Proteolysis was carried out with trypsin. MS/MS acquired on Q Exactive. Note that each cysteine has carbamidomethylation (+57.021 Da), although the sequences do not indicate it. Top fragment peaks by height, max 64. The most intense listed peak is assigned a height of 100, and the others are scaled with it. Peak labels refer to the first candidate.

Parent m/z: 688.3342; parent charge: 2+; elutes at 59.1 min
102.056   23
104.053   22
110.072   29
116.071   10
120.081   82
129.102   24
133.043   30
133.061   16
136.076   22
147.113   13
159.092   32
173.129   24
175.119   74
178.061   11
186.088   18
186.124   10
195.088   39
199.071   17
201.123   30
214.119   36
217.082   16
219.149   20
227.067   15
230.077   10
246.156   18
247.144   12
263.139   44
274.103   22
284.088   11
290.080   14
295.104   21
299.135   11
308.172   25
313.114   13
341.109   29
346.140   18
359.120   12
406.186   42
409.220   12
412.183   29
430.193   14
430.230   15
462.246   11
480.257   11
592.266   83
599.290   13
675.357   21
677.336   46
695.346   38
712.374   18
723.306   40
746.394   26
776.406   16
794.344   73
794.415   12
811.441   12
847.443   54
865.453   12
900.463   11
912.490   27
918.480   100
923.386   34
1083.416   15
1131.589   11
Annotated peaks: 175.12 (y1+ +R) | 675.36 (y5+) | 746.39 (y6+ +A) | 847.44 (y7+ +T) | 918.48 (y8+ +A) | 1131.59 (y11+ +GGV) | 359.12 (b4+) | 900.46 (y8-H2O+) | 227.07 (b2-H2O+) | 284.09 (b3-H2O+) | 341.11 (b4-H2O+) | 102.06 (a1+) | 217.08 (a2+) | 274.10 (a3+) | 214.12 (GGV internal) | 230.08 (DGG internal) | 159.09 (imm. W)
Proposed peptide: EDGGVATASWNIR
Probability correct: 0.99
PTMs: none | Elemental formula: C58H90N18O21 | Precursor mass error: +0.8 ppm | Matched intensity: 30% | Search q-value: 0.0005 | Order not fixed by the main ion series: E1-D2, S9-I12